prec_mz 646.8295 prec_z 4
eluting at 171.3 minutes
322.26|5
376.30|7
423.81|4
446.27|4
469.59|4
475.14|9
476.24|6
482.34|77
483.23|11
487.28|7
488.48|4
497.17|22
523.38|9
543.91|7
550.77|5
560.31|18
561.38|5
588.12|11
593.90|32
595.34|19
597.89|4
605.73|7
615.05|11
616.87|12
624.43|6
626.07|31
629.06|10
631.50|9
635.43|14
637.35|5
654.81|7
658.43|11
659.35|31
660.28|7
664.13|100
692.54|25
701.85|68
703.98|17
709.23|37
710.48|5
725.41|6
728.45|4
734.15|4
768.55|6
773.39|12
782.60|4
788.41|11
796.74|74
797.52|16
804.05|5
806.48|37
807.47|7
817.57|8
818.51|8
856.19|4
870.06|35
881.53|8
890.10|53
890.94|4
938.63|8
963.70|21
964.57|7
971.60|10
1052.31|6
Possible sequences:
- [+229.1629]-TDNVFWGEHFEFHNLPPLR (99%)
Modifications: a TMT 6/10/11-plex tag on the N-terminus
Formula: C119[13C]4H171N30[15N]O31
Monoisotopic mass: 2583.2862 Da
Share of listed intensity explained: 66%
Protein: Disabled homolog 2-interacting protein (DAB2IP, Q5VWQ8)
Residues: 251-269
Taxon: Homo sapiens
Observed mass: 2583.289 Da
Peaks accounted for: 664.13 -> b14^3+ | 482.34 -> y4 | 796.74 -> b11^2+ or y13^2+ | 701.85 -> b15^3+ | 890.10 -> y14^2+ | 806.48 -> b5 | 870.06 -> b12^2+ | 593.90 -> y14^3+ | 659.35 -> b4 | 626.07 -> b13^3+ | 963.70 -> y15^2+ | 595.34 -> y5 | 560.31 -> b3 | 703.98 -> y11^2+ | 635.43 -> y10^2+ | 658.43 -> b9^2+ | 483.23 -> y4 13C | 938.63 -> b13^2+ | 807.47 -> b5 13C | 660.28 -> b4 13C | 768.55 -> y12^2+ | 561.38 -> b3 13C | 446.27 -> b2

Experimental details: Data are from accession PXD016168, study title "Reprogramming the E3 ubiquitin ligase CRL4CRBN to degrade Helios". Derived from Homo sapiens. Experimental condition: run type: fraction series; strain: Jurkat; material: cells; health: T-cell acute lymphoblastic leukemia cell line; time: 4 hours; tmt channels: vehicle (DMSO) x3, ALV1 1 µM, ALV2 1 µM; fraction: 7. The proteins were cleaved with trypsin. Instrument = Orbitrap Fusion Lumos; fragmentation = CID. MS2 resolution: low (0.5 m/z tolerance).